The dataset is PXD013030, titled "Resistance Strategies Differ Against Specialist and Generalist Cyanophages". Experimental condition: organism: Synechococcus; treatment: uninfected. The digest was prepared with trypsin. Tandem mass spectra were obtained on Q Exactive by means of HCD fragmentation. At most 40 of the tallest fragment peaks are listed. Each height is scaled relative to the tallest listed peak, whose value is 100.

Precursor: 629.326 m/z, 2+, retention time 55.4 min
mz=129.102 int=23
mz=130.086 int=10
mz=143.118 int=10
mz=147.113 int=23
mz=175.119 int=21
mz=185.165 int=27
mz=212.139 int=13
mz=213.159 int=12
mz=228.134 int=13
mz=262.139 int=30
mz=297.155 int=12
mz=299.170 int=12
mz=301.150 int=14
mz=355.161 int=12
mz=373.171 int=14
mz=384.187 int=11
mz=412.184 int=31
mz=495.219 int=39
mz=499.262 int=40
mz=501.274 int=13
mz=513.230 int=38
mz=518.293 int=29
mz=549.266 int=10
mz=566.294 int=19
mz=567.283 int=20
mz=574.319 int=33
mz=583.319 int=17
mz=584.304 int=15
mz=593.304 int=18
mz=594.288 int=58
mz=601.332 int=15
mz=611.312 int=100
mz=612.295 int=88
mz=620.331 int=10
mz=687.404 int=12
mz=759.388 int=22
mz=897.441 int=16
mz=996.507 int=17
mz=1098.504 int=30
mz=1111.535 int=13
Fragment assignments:
147.11 → y1
262.14 → y2
759.39 → y7
499.26 → b4
897.44 → b8
996.51 → b9
1111.54 → b10
129.10 → y1-18
130.09 → y1-17
Call: (cam)-ARVDPETAVDK (confidence 15%) or ARVD(cam)PETAVDK (confidence 15%)
The doubt is over which residue is modified.